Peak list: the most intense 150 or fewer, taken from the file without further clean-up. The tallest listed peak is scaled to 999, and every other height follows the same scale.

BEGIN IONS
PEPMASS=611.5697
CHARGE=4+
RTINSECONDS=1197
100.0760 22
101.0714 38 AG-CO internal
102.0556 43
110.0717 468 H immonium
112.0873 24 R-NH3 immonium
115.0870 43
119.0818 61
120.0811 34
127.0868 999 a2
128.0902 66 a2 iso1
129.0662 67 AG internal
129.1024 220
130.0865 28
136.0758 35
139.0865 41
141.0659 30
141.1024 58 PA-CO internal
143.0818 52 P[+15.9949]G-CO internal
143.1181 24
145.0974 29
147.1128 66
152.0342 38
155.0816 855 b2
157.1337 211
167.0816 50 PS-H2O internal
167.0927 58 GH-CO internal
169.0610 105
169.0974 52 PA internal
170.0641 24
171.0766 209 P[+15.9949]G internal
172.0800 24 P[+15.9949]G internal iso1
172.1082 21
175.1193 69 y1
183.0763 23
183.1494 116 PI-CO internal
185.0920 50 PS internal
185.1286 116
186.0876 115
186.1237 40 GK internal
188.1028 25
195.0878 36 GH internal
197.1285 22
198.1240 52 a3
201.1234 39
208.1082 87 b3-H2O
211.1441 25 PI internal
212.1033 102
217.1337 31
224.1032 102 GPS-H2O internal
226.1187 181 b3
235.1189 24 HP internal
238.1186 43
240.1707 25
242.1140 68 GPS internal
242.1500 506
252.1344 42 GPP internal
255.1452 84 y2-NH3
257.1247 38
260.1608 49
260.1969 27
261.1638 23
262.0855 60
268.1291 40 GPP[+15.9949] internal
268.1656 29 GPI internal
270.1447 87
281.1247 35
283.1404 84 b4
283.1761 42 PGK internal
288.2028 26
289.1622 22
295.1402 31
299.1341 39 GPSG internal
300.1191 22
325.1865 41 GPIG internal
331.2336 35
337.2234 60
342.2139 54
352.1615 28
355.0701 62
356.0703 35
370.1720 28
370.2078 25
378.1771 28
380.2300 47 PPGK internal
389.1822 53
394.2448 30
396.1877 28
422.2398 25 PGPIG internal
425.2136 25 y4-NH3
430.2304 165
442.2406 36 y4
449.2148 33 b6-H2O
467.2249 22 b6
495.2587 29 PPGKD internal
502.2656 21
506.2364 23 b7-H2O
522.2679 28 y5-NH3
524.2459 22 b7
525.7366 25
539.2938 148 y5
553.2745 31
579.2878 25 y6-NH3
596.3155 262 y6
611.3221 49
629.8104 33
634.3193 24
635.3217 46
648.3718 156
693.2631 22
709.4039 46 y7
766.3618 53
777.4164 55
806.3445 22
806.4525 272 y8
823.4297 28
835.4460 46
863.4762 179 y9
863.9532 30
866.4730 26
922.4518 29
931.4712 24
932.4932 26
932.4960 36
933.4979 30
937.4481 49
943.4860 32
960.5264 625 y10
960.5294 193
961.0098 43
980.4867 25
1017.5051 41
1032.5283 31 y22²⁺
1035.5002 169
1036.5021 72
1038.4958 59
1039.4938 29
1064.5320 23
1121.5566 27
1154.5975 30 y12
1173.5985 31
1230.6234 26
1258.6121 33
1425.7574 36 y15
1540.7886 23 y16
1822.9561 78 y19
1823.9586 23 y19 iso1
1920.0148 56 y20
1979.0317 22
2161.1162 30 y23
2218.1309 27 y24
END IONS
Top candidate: GPAGPSGPPGKDGTLGHPGPIGPP[+15.9949]GPR
Chance of being right: 70%
Precursor neutral mass: 2442.250 Da

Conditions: The sample analysed here came from Equus caballus. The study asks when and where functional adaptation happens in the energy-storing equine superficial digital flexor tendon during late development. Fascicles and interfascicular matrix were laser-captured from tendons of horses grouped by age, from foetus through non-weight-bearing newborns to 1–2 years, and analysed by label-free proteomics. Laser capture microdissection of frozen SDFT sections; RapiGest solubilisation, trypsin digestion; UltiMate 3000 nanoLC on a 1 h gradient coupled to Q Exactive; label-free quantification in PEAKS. Sample conditions: material: superficial digital flexor tendon interfascicular matrix; time: 1-2 years. The peptides result from digestion with trypsin. The spectra were recorded on Q Exactive.